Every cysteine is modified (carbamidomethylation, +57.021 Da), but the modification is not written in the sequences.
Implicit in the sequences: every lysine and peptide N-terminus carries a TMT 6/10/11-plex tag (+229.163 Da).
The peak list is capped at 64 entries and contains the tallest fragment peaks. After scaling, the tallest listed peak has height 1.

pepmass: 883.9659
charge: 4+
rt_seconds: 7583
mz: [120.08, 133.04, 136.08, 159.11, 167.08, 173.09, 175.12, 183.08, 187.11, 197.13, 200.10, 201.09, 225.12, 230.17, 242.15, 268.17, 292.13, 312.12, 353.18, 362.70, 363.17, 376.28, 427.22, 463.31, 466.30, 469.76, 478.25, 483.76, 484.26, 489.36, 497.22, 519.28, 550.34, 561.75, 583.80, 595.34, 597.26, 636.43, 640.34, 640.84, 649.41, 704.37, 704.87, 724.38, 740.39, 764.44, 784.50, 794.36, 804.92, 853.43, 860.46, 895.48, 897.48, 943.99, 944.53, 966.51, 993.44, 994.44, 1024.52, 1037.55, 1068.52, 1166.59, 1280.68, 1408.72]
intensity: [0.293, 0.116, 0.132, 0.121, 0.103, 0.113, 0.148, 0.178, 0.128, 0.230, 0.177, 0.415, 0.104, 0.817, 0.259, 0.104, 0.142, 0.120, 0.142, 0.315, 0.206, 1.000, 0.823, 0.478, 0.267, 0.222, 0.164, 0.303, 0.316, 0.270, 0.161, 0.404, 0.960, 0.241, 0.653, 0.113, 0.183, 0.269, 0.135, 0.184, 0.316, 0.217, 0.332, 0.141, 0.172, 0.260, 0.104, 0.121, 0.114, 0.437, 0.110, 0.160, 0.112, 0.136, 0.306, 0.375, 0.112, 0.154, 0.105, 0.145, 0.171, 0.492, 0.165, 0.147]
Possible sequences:
* VHEEEIAELQAQIQYAQISVEMDVSSK (very high, 99%)
Modified residues: only the fixed ones
Calculated mass: 3531.8173 Da
Mass error: +4.9 ppm
Backbone bonds with an ion: 17 of 26
Source protein: Neurofilament light polypeptide (Nefl, P08551)
Taxon: Mus musculus
Fragment annotation: immonium Y at 136.08 | int(SV-CO) at 159.11 | int(AE-CO) at 173.09 | int(AE-H2O) at 183.08 | int(SV) at 187.11 | int(QA) at 200.10 | int(AE) at 201.09 | intact tag at 230.17 | int(LQ) at 242.15 | int(QY) at 292.13 | b4++ at 362.70 | int(QYA) at 363.17 | y1 at 376.28 | b5++ at 427.22 | y2 at 463.31 | b2 at 466.30 | b6++ at 483.76 | b6++ 13C at 484.26 | b7++ at 519.28 | y3 at 550.34 | b8++ at 583.80 | b3 at 595.34 | b9++ at 640.34 | b9++ 13C at 640.84 | y4 at 649.41 | b10++ at 704.37 | b10++ 13C at 704.87 | b4 at 724.38 | y5 at 764.44 | b5 at 853.43 | b13++ at 860.46 | y6 at 895.48 | b6 at 966.51 | y7 at 1024.52 | b7 at 1037.55 | b8 at 1166.59

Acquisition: Biological source: Mus musculus. Protein cleavage by trypsin. Spectra were acquired on Orbitrap Fusion Lumos.